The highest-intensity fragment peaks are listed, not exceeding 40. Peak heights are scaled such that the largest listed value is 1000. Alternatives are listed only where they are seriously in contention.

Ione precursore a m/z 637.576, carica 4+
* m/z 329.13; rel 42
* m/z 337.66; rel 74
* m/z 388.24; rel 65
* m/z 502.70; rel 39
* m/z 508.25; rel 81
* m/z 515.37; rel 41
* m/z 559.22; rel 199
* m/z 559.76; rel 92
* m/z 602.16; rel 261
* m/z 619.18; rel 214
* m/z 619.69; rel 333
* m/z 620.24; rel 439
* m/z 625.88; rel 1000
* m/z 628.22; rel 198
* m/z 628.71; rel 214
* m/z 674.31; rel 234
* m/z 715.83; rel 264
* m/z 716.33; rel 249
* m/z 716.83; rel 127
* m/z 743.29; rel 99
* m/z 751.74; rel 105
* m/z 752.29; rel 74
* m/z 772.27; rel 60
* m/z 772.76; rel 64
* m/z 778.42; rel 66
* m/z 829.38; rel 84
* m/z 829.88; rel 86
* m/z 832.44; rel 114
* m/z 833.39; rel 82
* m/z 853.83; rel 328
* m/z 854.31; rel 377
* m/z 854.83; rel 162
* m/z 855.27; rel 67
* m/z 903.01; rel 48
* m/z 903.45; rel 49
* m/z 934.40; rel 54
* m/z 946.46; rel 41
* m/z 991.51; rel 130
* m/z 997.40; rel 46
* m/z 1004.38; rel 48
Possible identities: {"RQLESEFNINLFVPNKDDPSGK": "90%"}
Bond coverage: 6 of 21; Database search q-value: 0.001; Measured neutral mass: 2546.275 Da
Marked peaks:
* m/z 329.13; rel 42; ann ?
* m/z 337.66; rel 74; ann ?
* m/z 388.24; rel 65; ann y4
* m/z 502.70; rel 39; ann b8 2+
* m/z 508.25; rel 81; ann ?
* m/z 515.37; rel 41; ann y14 3+
* m/z 559.22; rel 199; ann b9 2+
* m/z 559.76; rel 92; ann ?
* m/z 602.16; rel 261; ann y11 2+
* m/z 619.18; rel 214; ann ?
* m/z 619.69; rel 333; ann ?
* m/z 620.24; rel 439; ann ?
* m/z 625.88; rel 1000; ann ?
* m/z 628.22; rel 198; ann ?
* m/z 628.71; rel 214; ann ?
* m/z 674.31; rel 234; ann ?
* m/z 715.83; rel 264; ann y13 2+
* m/z 716.33; rel 249; ann ?
* m/z 716.83; rel 127; ann ?
* m/z 743.29; rel 99; ann b6
* m/z 751.74; rel 105; ann ?
* m/z 752.29; rel 74; ann ?
* m/z 772.27; rel 60; ann ?
* m/z 772.76; rel 64; ann y14 2+
* m/z 778.42; rel 66; ann ?
* m/z 829.38; rel 84; ann ?
* m/z 829.88; rel 86; ann y15 2+
* m/z 832.44; rel 114; ann ?
* m/z 833.39; rel 82; ann ?
* m/z 853.83; rel 328; ann ?
* m/z 854.31; rel 377; ann ?
* m/z 854.83; rel 162; ann ?
* m/z 855.27; rel 67; ann ?
* m/z 903.01; rel 48; ann y16 2+
* m/z 903.45; rel 49; ann ?
* m/z 934.40; rel 54; ann ?
* m/z 946.46; rel 41; ann ?
* m/z 991.51; rel 130; ann ?
* m/z 997.40; rel 46; ann ?
* m/z 1004.38; rel 48; ann b8

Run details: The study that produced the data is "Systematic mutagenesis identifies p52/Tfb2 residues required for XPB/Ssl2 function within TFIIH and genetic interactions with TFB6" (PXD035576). Organism of origin: Saccharomyces cerevisiae. Sample details: material: Rad3-protein A immunoprecipitate (TFIIH) from whole-cell extract; medium: CSM minus leucine; extract: IgG pull-down, TEV elution, trypsin digest. Cleavage enzyme: trypsin. Spectrometer: Orbitrap Eclipse. The fragment scans are low resolution (about ±0.5 m/z).